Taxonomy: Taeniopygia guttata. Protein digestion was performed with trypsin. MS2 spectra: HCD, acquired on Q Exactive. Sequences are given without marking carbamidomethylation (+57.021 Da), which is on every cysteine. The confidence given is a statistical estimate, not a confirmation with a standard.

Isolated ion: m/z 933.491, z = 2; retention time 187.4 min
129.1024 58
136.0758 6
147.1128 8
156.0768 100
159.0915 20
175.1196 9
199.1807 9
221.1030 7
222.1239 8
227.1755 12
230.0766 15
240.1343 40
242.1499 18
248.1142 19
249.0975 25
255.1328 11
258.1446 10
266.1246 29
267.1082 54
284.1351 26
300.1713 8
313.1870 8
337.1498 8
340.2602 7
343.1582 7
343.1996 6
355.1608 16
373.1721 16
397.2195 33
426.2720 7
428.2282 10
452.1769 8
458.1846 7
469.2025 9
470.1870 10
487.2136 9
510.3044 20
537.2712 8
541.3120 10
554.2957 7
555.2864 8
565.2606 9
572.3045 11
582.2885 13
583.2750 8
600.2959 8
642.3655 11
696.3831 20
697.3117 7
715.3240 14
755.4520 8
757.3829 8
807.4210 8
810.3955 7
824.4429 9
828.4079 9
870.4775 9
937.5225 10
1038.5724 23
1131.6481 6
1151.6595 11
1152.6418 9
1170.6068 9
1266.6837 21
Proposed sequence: EKDNIDITLQWLIQH (secure, 99%)
Cleavages seen: 13 of 14; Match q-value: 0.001; Order not fixed by the main ion series: E1-K2
Fragment assignments: 156.0768: y1, 159.0915: imm W, 199.1807: int LI-CO, 227.1755: int LI, 230.0766: int DN, 240.1343: b2-H2O, 242.1499: int LQ, 258.1446: b2, 266.1246: y2-H2O, 267.1082: y2-NH3, 284.1351: y2, 300.1713: int WL, 343.1582: int DNI, 343.1996: int TLQ, 355.1608: b3-H2O, 373.1721: b3, 397.2195: y3, 428.2282: int LQW, 458.1846: int DNID, 469.2025: b4-H2O, 470.1870: b4-NH3, 487.2136: b4, 510.3044: y4, 541.3120: int LQWL, 572.3045: a5, 582.2885: b5-H2O, 583.2750: b5-NH3, 600.2959: b5, 696.3831: y5, 697.3117: b6-H2O, 715.3240: b6, 807.4210: y6-NH3, 810.3955: b7-H2O, 824.4429: y6, 828.4079: b7, 937.5225: y7, 1038.5724: y8, 1151.6595: y9, 1170.6068: b10, 1266.6837: y10